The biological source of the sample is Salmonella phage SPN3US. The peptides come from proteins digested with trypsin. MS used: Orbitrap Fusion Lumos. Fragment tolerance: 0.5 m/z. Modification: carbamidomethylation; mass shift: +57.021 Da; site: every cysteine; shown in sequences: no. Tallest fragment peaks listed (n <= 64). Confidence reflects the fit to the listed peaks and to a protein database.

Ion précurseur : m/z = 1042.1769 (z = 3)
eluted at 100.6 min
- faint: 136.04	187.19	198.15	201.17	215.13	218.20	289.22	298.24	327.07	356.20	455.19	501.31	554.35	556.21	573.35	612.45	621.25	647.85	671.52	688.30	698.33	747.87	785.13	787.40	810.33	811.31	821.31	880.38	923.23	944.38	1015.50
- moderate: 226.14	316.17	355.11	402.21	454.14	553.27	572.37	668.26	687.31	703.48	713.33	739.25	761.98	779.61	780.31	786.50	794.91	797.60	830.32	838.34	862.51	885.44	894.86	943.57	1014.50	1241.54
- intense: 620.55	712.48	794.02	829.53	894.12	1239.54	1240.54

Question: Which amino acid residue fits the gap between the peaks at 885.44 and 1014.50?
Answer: Between the peaks lies a gap of 129.06, matching glutamate (E), for which the residue mass is 129.04.

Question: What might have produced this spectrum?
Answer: VDTIEDHIM(+15.99)HSEYAEVPQEVVDAVLAAK (prob. 99%)

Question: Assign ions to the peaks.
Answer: 218.20 -> y2, 289.22 -> y3, 402.21 -> y4, 501.31 -> y5, 572.37 -> y6, 687.31 -> y7, 786.50 -> y8, 885.44 -> y9, 1014.50 -> y10, 1239.54 -> y12, 620.55 -> y12^2+, 215.13 -> b2, 316.17 -> b3, 810.33 -> b7, 647.85 -> b11^2+, 712.48 -> b12^2+, 794.02 -> b13^2+, 829.53 -> b14^2+, 894.12 -> b15^2+, 943.57 -> b16^2+, 136.04 -> imm Y, 573.35 -> y6 M+1, 688.30 -> y7 M+1, 787.40 -> y8 M+1, 1015.50 -> y10 M+1

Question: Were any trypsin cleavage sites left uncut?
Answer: Count: 0.